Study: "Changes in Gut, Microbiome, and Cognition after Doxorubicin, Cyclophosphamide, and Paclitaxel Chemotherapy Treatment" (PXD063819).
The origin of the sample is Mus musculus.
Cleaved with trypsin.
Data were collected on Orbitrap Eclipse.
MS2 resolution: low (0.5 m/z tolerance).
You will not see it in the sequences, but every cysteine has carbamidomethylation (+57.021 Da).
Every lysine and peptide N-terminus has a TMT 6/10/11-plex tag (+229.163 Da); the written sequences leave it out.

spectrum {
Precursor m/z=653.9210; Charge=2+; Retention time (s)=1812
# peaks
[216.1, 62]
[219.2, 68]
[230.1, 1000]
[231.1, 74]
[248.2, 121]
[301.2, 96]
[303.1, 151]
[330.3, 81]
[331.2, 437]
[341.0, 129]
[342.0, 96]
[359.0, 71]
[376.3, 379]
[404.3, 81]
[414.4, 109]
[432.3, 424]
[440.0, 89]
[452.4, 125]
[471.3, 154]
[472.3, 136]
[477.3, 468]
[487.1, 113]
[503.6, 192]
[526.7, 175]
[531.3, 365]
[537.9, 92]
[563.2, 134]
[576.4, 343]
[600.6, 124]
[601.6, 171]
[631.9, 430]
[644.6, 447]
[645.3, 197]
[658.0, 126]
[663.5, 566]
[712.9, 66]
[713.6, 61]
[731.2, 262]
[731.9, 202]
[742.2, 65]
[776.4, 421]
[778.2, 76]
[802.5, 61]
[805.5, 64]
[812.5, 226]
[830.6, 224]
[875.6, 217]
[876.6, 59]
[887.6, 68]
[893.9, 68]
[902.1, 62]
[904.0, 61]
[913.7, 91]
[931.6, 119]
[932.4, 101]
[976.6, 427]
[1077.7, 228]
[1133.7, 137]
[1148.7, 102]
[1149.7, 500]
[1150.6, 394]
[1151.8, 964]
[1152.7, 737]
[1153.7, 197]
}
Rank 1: TTVLSVTK [near certain]
Chemical formula: C53[13C]8H109N11[15N]2O17
Error: +0.1 ppm
Intensity explained: 36%
Bonds covered: 7 of 7
Protein match: Dimethylaniline monooxygenase [N-oxide-forming] 4 (Fmo4, Q8VHG0)
Species: Mus musculus
Precursor neutral mass: 1305.827 Da
Residues whose order the peaks leave open: none
What each peak is: 663.5 y4 | 477.3 y2 | 331.2 b1 | 976.6 y7 | 432.3 b2 | 776.4 y5 | 376.3 y1 | 531.3 b3 | 576.4 y3 | 812.5 b6-H2O | 830.6 b6 | 875.6 y6 | 303.1 a1 | 931.6 b7 | 414.4 b2-H2O | 404.3 a2 | 713.6 b5-H2O | 802.5 a6 | 876.6 y6 isotope